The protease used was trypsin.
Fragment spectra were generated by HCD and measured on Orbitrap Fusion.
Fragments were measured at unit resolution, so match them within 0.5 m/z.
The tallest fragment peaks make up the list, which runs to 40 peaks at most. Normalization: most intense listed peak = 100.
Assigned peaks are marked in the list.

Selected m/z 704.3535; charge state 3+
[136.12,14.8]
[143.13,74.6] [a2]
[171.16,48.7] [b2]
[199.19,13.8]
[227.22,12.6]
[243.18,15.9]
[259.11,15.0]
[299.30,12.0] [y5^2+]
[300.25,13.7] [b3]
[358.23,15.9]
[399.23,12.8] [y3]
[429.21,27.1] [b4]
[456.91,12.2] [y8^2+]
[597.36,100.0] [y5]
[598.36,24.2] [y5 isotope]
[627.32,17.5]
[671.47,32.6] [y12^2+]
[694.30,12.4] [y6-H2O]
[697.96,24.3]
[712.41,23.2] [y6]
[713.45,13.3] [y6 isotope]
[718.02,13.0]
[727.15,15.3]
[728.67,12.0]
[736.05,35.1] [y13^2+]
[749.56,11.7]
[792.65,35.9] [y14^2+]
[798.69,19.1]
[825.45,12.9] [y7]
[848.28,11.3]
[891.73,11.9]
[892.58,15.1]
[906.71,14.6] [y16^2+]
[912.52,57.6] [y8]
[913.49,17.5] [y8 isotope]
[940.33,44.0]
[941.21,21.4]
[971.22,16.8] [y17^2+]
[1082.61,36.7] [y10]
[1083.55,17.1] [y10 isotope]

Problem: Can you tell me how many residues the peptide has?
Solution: Its length is 19 residues.

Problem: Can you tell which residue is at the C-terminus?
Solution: That is arginine (R).

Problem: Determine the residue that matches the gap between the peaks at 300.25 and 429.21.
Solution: Here the gap is 128.96, a match for glutamate (E) with its residue mass of 129.04.

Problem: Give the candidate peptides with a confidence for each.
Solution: AVEEVIEMQGLSLDPTSHR
Conf.: 99%
Other contenders: nothing close

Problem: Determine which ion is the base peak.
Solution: The peak at m/z 597.36 is assigned to y5, which represents the last 5 residues (PTSHR), charge 1+.